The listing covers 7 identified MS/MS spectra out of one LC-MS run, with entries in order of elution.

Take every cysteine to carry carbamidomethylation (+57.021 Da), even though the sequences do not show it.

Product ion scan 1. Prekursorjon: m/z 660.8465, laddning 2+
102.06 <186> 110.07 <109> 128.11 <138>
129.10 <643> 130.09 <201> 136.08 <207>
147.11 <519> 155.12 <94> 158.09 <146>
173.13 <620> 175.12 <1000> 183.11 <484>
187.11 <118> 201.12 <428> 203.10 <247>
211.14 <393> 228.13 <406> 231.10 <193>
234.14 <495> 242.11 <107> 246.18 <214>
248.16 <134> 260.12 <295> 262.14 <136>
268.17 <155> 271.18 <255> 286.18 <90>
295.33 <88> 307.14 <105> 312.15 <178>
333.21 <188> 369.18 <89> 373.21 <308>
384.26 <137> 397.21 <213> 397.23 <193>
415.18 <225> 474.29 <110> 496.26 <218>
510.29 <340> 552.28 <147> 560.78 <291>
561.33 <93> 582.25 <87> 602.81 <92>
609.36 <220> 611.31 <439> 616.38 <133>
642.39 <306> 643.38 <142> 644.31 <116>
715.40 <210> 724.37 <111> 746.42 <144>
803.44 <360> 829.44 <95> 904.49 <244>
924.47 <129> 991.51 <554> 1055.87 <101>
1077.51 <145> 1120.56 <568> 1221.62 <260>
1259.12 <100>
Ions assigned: y1 +K 147.11, y2 +S 234.14, y3 +Y 397.21, y4 +L 510.29, y5 +V 609.36, y6 +H 746.42, y7 +G 803.44, y8 +T 904.49, y9 +S 991.51, y9²⁺ 496.26, y10 +E 1120.56, y10²⁺ 560.78, y11 +T 1221.62, y11²⁺ 611.31, b2 +VT 201.12, b9 924.47, y1-H2O 129.10, y1-NH3 130.09, b2-H2O 183.11, b3-H2O 312.15, a2 173.13, internal TE-CO 203.10, internal TE 231.10, imm. E 102.06, imm. H 110.07, imm. Y 136.08
Ranked matches:
* VTESTGHVLYSK (prob. 99%)
Theoretical neutral mass: 1319.6721 Da | Backbone bonds with an ion: 11 of 11

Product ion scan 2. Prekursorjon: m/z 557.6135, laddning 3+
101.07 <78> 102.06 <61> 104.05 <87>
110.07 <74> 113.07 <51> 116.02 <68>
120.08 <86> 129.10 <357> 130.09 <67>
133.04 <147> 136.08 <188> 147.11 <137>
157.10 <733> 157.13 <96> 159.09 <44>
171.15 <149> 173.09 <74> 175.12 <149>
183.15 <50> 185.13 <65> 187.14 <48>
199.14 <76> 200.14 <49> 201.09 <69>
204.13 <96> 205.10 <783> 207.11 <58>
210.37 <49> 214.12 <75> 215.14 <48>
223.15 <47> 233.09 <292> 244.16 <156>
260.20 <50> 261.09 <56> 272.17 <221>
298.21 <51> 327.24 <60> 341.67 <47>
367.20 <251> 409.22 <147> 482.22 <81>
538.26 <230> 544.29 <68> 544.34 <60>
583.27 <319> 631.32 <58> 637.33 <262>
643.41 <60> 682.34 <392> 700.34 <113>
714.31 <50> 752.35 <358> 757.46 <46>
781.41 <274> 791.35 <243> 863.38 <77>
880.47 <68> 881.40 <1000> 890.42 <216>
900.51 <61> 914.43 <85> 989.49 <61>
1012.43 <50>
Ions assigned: y1 +K 147.11, y2 +G 204.13, y3 +Y 367.20, y4 +D 482.22, y5 +T 583.27, y6 +V 682.34, y6²⁺ 341.67, y7 +V 781.41, y8 +V 880.47, b3 +KVV 327.24, b5 +GC 544.29, b6 +S 631.32, b7 +C 791.35, b8 +V 890.42, b9 +V 989.49, y1-H2O 129.10, y1-NH3 130.09, internal VVV 298.21, imm. C(cam) 133.04, imm. Y 136.08
Ranked matches:
* KVVGCSCVVVTDYGK (prob. 99%)
Theoretical neutral mass: 1669.8168 Da | Backbone bonds with an ion: 11 of 14

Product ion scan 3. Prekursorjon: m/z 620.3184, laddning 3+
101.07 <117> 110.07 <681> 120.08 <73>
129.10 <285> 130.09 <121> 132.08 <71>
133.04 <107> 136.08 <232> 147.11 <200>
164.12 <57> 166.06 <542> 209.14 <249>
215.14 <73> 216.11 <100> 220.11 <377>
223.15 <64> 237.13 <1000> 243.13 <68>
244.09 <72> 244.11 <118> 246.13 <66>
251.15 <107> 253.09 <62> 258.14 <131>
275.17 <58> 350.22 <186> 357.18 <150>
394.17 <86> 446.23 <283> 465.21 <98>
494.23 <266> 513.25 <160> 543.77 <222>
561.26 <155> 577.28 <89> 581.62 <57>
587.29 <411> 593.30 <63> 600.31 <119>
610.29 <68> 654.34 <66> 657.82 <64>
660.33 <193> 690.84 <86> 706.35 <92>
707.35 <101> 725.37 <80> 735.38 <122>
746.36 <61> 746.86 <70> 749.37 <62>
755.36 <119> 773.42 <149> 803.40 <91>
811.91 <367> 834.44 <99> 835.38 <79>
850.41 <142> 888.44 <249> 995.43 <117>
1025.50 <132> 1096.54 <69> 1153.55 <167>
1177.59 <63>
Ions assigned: y1 +K 147.11, y2 +Q 275.17, y4 +GN 446.23, y5 +D 561.26, y6 +V 660.33, y7 +I 773.42, y8 +D 888.44, y9 +H 1025.50, y9²⁺ 513.25, y10 +A 1096.54, y11 +G 1153.55, y11²⁺ 577.28, y13²⁺ +NI 690.84, y14²⁺ +E 755.36, y15²⁺ +L 811.91, y16³⁺ +H 587.29, b2 +VH 237.13, b3 +L 350.22, b5 +EN 593.30, b8 +IGA 834.44, b10²⁺ +HD 543.77, b11²⁺ +I 600.31, b13²⁺ +VD 707.35, y1-H2O 129.10, y1-NH3 130.09, y2-NH3 258.14, y14-H2O²⁺ 746.36, y15-NH3²⁺ 803.40, a2 209.14, internal LE-CO 215.14, internal HL-CO 223.15, internal LE 243.13, internal EN 244.09, internal HL 251.15, internal HD 253.09, internal LEN 357.18, internal HLEN 494.23, imm. Q 101.07, imm. H 110.07, y14-H2O²⁺+i 746.86
Ranked matches:
* VHLENIGAHDIVDGNQK (prob. 99%)
Theoretical neutral mass: 1857.9333 Da | Backbone bonds with an ion: 15 of 16

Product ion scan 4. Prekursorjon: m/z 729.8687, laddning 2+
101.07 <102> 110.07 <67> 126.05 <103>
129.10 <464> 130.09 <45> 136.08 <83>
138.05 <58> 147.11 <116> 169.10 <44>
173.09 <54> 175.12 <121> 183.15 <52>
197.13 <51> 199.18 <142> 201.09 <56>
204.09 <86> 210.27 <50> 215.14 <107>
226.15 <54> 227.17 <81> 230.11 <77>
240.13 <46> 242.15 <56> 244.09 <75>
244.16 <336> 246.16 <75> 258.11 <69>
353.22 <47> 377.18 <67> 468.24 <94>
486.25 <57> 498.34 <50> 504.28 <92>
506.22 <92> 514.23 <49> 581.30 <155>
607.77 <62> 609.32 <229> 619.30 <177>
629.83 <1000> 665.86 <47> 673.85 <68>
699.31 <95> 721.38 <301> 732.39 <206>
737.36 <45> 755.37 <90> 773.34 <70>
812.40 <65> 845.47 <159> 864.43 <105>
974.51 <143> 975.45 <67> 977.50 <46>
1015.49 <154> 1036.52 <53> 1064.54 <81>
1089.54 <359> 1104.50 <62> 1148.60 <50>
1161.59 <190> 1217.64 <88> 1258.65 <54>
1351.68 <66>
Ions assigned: y1 +K 147.11, y4 +GYM[+15.9949] 514.23, y6 +NA 699.31, y7 +I 812.40, y8 +Y 975.45, y9 +E 1104.50, b2 +IL 227.17, y1-H2O 129.10, y1-NH3 130.09, y10-H2O²⁺ 607.77, a2 199.18, imm. Q 101.07, imm. Y 136.08
Ranked matches:
* ILQEYINAGYM[+15.9949]K (prob. 90%)
Theoretical neutral mass: 1457.7225 Da | Backbone bonds with an ion: 7 of 11

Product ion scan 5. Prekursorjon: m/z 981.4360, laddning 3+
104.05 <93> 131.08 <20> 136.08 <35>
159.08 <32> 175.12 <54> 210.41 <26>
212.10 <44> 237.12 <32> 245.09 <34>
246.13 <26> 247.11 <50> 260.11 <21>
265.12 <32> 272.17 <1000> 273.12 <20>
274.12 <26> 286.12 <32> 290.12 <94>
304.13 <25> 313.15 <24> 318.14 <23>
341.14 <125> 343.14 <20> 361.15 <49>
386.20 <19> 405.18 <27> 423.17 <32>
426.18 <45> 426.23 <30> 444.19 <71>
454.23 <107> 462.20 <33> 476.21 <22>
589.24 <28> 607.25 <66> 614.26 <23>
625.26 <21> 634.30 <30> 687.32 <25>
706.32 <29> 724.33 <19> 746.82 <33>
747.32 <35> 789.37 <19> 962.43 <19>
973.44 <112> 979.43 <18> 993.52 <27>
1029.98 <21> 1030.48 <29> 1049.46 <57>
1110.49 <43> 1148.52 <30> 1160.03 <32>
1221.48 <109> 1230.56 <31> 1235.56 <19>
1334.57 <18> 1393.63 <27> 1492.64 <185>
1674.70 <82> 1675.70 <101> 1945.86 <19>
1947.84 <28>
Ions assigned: y1 +R 175.12, y2 +P 272.17, y5 +HYD 687.32, y8 +SST 962.43, y9 +S 1049.46, y11 +SV 1235.56, y13 +PC 1492.64, y13²⁺ 746.82, y17 1945.86, y17²⁺ 973.44, y18²⁺ +L 1029.98, b2 +SA 159.08, b3 +M 290.12, b4 +A 361.15, b5 +T 462.20, b6 +Y 625.26, b7 +V 724.33, b4-H2O 343.14, b5-H2O 444.19, b6-H2O 607.25, b7-H2O 706.32, b9-H2O 979.43, a2 131.08, internal PN 212.10, internal TY-CO 237.12, internal CL-CO 246.13, internal VC 260.11, internal TY 265.12, internal CL 274.12, internal MAT-H2O 286.12, internal MAT 304.13, internal PNE 341.14, internal YVC 423.17, internal LPNE 454.23, imm. M 104.05, imm. Y 136.08, y18²⁺+i 1030.48
Ranked matches:
* SAMATYVCLPNELPCSVSSSTHYDPR (prob. 90%)
Theoretical neutral mass: 2941.3045 Da | Backbone bonds with an ion: 15 of 25

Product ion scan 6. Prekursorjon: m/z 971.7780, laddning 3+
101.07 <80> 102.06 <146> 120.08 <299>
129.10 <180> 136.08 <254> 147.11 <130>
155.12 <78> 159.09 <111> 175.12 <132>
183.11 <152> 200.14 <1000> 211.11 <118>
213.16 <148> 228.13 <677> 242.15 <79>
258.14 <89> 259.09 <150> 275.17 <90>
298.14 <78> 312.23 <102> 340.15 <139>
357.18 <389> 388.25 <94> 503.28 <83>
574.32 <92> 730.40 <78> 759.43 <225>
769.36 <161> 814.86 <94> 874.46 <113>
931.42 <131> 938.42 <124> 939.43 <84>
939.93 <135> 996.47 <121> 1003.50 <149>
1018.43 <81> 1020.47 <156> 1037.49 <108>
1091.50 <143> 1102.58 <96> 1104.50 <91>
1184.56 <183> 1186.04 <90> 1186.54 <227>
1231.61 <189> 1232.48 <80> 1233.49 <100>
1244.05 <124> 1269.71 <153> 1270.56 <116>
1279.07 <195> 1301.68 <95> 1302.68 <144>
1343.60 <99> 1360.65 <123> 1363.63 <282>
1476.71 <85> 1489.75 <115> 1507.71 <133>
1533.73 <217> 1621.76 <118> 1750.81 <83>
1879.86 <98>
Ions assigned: y1 +K 147.11, y2 +Q 275.17, y3 +I 388.25, y4 +D 503.28, y5 +A 574.32, y7 +GK 759.43, y8 +D 874.46, y9 +E 1003.50, y10 +V 1102.58, y11 +E 1231.61, y12 +E 1360.65, y13 +F 1507.71, y14 +N 1621.76, y15 +E 1750.81, y16²⁺ +Q 939.93, y17²⁺ +L 996.47, y19²⁺ +DT 1104.50, y20²⁺ +Y 1186.04, y22²⁺ +AD 1279.07, y23²⁺ +E 1343.60, b2 +NL 228.13, b3 +E 357.18, y1-H2O 129.10, y2-NH3 258.14, y16-NH3²⁺ 931.42, y22-NH3²⁺ 1270.56, b2-NH3 211.11, b3-NH3 340.15, b9-NH3 1018.43, a2 200.14, internal LQ 242.15, internal EE 259.09, imm. Q 101.07, imm. E 102.06, imm. F 120.08, imm. Y 136.08, y20²⁺+i 1186.54
Ranked matches:
* NLEADYDTLQENFEEVEDGKADIQK (prob. 99%)
Theoretical neutral mass: 2912.3200 Da | Backbone bonds with an ion: 20 of 24

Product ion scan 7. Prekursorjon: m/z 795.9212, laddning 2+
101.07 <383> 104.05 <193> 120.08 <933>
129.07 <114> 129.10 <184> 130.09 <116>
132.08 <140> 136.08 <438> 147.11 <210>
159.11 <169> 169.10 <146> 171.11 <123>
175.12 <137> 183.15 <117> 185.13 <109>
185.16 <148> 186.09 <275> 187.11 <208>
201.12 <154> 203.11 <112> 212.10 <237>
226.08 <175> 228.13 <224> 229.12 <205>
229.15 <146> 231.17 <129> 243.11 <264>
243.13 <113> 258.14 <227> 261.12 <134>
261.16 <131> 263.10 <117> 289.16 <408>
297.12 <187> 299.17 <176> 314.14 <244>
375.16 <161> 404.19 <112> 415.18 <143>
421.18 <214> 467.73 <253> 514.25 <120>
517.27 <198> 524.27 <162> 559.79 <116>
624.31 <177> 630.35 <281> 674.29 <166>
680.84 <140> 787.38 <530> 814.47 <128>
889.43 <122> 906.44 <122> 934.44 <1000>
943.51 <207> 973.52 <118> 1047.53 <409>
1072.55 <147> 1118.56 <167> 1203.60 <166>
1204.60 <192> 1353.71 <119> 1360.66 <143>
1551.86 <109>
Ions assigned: y2 +VI 231.17, b2 +YP 261.12, b3 +N 375.16, b6 +PAM 674.29, b7 +L 787.38, b8 +F 934.44, b9 +I 1047.53, b10 +A 1118.56, b12 +NQ 1360.66, b2-H2O 243.11, internal IAN 299.17, internal ANQ 314.14, internal PNPAML 624.31, imm. Q 101.07, imm. M 104.05, imm. F 120.08, imm. Y 136.08
Ranked matches:
* YPNPAMLFIANQVI (prob. 95%)
Theoretical neutral mass: 1589.8276 Da | Backbone bonds with an ion: 8 of 13

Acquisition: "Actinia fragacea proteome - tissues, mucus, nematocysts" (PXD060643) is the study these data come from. The sample was taken from Actinia fragacea. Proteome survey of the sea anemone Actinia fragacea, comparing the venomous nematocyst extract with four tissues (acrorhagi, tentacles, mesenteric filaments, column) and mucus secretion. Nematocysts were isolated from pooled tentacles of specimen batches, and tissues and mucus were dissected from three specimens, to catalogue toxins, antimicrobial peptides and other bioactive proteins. Recorded for this sample: material: nematocysts; extract: SDT buffer protein extract, trypsin digest. Peptides were generated by digestion with trypsin. Instrument | Q Exactive HF.